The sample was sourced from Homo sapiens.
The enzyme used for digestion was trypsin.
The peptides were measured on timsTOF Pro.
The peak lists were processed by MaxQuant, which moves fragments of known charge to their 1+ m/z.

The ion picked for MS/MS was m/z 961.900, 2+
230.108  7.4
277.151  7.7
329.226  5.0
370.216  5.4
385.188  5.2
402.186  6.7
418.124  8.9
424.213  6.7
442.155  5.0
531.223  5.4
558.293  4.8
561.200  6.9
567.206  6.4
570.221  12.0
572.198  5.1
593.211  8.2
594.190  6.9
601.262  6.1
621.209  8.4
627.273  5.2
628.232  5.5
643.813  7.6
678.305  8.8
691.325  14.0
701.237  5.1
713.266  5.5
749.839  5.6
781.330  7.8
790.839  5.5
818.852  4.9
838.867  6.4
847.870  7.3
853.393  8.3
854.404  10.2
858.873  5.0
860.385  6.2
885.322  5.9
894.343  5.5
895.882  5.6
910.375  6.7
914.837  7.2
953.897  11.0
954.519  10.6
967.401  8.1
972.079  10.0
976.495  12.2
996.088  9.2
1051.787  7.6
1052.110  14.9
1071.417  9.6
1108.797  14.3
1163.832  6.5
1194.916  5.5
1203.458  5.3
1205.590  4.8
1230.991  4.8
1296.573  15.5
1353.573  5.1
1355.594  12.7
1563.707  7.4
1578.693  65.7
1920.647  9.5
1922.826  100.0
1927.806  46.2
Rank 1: DNDPQGPWC(+57.02)YTTDPEK [50%]
Measured neutral mass: 1921.785 Da
Peak labels:
y7: 853.393
y10: 1296.573
y11: 1353.573
y13: 1578.693
b4: 442.155
b5: 570.221
b8: 910.375
y13-NH3++: 781.330
y15-NH3++: 895.882